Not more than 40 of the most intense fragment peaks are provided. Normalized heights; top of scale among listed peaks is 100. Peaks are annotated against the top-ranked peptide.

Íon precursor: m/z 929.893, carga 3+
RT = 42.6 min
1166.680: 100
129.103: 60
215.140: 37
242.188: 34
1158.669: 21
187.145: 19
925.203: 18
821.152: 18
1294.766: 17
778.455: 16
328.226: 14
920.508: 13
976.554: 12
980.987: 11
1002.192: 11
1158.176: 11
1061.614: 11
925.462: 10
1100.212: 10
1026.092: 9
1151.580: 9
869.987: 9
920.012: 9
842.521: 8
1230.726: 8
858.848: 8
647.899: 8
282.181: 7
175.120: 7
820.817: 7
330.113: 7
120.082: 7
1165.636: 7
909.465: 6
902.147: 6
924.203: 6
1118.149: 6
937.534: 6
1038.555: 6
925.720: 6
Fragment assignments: 175.12 = y1; 187.15 = a2; 215.14 = b2; 242.19 = int. LK; 282.18 = int. PLA; 328.23 = b3; 647.90 = y11^2+; 820.82 = y23^3+; 821.15 = y23^3+ iso1; 842.52 = y7; 920.01 = y17^2+; 920.51 = y17^2+ iso1; 976.55 = y18^2+; 1026.09 = y19^2+; 1061.61 = y20^2+; 1118.15 = y21^2+; 1158.18 = y22-NH3^2+; 1158.67 = y22-NH3^2+ iso1; 1166.68 = y22^2+; 1230.73 = y23^2+
Call: TILKPLAVLTGGNNTPQKVAQLLLER (prob. 90%)
PTMs: none
Formula: C125H219N35O36
Monoisotopic mass: 2786.6382 Da
Bond coverage: 11 of 25
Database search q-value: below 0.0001
From protein: Cobalt-precorrin-7 (C15)-methyltransferase [decarboxylating]/trimethylsulfonium-tetrahydrofolate N-methyltransferase (DEACI_2573, A0A8S0WGH9)
Location: 135-160
Measured neutral mass: 2786.657 Da

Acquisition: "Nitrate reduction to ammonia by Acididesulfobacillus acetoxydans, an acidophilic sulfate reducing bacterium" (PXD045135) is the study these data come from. The sample was sourced from Acididesulfobacillus acetoxydans. Sample details: strain: DSM 29876; material: cells; medium: anoxic basal medium with glycerol and yeast extract; time: mid-exponential phase; treatment: sulfate as electron acceptor (20 mM sulfate). The protease used was trypsin. Mass spectrometer: Orbitrap Exploris 480. Fragmentation method: HCD.